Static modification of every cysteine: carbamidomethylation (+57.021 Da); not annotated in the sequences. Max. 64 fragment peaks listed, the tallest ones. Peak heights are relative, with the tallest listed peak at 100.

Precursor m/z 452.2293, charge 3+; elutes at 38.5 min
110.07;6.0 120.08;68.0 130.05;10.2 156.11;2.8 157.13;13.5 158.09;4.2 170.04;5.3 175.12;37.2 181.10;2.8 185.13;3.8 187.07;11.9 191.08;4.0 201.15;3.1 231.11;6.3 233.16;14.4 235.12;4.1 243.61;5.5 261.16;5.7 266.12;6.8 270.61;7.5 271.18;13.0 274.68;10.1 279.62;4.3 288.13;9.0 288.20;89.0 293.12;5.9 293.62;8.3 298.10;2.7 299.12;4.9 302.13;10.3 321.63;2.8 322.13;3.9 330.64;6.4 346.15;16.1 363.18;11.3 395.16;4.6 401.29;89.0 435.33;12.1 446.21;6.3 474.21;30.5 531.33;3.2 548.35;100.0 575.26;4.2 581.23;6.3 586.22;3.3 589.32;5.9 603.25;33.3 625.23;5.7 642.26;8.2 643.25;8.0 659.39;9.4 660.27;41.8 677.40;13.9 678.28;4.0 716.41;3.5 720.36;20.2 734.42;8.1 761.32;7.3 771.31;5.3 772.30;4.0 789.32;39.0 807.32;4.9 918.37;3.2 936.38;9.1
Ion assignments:
ion	m/z
y1 +R	175.12
y2 +L	288.20
y3 +I	401.29
y3 2+	201.15
y4 +F	548.35
y4 2+	274.68
y5 +E	677.40
y6 +G	734.42
b6	678.28
b7 +E	807.32
y1-NH3	158.09
y2-NH3	271.18
y4-NH3	531.33
y5-H2O	659.39
y6-H2O	716.41
b3-H2O	346.15
b4-H2O	474.21
b5-H2O	603.25
b5-H2O 2+	302.13
b6-H2O	660.27
b6-H2O 2+	330.64
b7-H2O	789.32
b7-H2O 2+	395.16
b8-H2O	936.38
EG internal	187.07
FI-CO internal	233.16
PH internal	235.12
FI internal	261.16
HQ internal	266.12
PHQ internal	363.18
imm(H)	110.07
imm(F)	120.08
Putative IDs: {"EPHQEGEFILR": "very strong, 99%"}
Modified residues: none
Matched intensity: 78%
Protein: Calpain-3 (CAPN3, P20807)
Residues: 562-572
Neutral mass: 1353.666 Da

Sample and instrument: Organism(s): Homo sapiens. Fragmentation type: HCD.